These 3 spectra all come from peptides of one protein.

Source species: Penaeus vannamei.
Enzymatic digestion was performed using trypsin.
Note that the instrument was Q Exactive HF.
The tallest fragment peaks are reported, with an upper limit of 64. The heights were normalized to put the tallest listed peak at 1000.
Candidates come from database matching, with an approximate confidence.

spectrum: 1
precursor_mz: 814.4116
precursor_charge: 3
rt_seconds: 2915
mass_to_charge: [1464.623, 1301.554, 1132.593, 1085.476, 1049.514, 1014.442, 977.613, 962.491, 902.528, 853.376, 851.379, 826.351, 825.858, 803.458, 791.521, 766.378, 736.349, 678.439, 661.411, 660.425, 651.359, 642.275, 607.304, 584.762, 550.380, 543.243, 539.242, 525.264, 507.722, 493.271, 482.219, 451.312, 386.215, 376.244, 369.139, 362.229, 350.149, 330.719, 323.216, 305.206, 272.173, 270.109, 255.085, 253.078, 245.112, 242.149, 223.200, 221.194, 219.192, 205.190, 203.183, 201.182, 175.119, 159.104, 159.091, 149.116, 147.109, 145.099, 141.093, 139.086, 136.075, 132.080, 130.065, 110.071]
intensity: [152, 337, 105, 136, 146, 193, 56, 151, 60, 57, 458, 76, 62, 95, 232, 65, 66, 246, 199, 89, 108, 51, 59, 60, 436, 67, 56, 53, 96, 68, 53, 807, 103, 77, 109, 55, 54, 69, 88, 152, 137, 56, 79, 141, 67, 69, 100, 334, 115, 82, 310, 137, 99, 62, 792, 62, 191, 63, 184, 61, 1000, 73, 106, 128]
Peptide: [+304.2054]-GMNEDYATDYWLQVK[+304.2054]
How sure: 0.99
Other candidates: none in contention
Fragment matches: 451.312 y1 | 550.380 y2 | 678.439 y3 | 791.521 y4 | 977.613 y5 | 362.229 b1 | 493.271 b2 | 607.304 b3 | 736.349 b4 | 851.379 b5 | 1014.442 b6 | 1085.476 b7 | 1301.554 b9 | 1464.623 b10 | 660.425 y3-H2O | 661.411 y3-NH3 | 242.149 internal LQ | 350.149 internal YW | 136.075 immonium Y | 159.091 immonium W

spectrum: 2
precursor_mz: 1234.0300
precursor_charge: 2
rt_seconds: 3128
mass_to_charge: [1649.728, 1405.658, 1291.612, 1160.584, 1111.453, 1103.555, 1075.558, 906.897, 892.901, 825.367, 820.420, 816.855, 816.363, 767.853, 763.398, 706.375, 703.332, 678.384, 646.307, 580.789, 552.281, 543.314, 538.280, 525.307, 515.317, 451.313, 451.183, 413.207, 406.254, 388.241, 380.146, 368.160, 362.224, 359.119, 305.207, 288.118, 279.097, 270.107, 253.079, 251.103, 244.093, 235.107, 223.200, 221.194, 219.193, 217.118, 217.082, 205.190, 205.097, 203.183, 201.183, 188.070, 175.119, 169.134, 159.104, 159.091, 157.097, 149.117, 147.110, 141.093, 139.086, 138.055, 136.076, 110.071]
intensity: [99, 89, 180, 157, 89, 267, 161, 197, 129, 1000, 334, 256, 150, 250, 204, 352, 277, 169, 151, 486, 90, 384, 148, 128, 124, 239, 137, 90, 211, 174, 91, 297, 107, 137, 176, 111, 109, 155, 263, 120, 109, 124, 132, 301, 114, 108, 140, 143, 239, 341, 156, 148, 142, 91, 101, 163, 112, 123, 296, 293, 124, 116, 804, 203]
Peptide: [+304.2054]-THYGGPWGMNEDYATDYW
How sure: 0.99
Other candidates: none in contention
Fragment matches: 205.097 y1 | 368.160 y2 | 406.254 b1 | 543.314 b2 | 706.375 b3 | 763.398 b4 | 820.420 b5 | 1103.555 b7 | 1160.584 b8 | 1291.612 b9 | 646.307 b9 2+ | 1405.658 b10 | 703.332 b10 2+ | 767.853 b11 2+ | 1649.728 b12 | 825.367 b12 2+ | 906.897 b13 2+ | 525.307 b2-H2O | 816.363 b12-H2O 2+ | 816.855 b12-NH3 2+ | 515.317 a2 | 678.384 a3 | 1075.558 a7 | 217.082 internal TD | 235.107 internal YA | 244.093 internal NE | 251.103 internal DY-CO | 270.107 internal ATD-H2O | 279.097 internal DY | 288.118 internal ATD | 359.119 internal NED | 380.146 internal TDY | 451.183 internal DYAT | 110.071 immonium H | 136.076 immonium Y | 159.091 immonium W

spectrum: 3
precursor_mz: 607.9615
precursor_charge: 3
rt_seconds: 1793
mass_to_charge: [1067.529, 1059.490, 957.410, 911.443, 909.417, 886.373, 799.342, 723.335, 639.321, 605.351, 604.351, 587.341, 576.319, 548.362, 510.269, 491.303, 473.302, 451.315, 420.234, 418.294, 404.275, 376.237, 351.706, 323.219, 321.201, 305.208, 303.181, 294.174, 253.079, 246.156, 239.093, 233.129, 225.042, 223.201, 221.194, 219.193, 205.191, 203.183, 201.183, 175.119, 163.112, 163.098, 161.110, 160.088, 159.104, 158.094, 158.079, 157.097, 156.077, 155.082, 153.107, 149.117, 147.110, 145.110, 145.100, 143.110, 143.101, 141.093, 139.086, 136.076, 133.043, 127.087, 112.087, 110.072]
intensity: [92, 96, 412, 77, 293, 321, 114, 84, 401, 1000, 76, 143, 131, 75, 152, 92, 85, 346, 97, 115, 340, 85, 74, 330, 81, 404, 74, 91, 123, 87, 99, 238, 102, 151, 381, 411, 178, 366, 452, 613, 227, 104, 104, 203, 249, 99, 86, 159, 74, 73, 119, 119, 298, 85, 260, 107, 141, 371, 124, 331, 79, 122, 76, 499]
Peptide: [+304.2054]-VSNPYASC[+57.0215]ETYAR
How sure: 0.99
Other candidates: none in contention
Fragment matches: 175.119 y1 | 246.156 y2 | 510.269 y4 | 639.321 y5 | 799.342 y6 | 886.373 y7 | 957.410 y8 | 404.275 b1 | 605.351 b3 | 158.094 y1-NH3 | 473.302 b2-H2O | 587.341 b3-H2O | 911.443 precursor 2+ | 112.087 immonium R-NH3 | 133.043 immonium C(cam) | 136.076 immonium Y

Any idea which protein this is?
lysozyme (C7M84_005192, Q20AT0).

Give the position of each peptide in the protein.
VSNPYASCETYAR (93-105), THYGGPWGMNEDYATDYW (106-123), GMNEDYATDYWLQVK (113-127).

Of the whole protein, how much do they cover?
Covered residues: 35/142 (25%).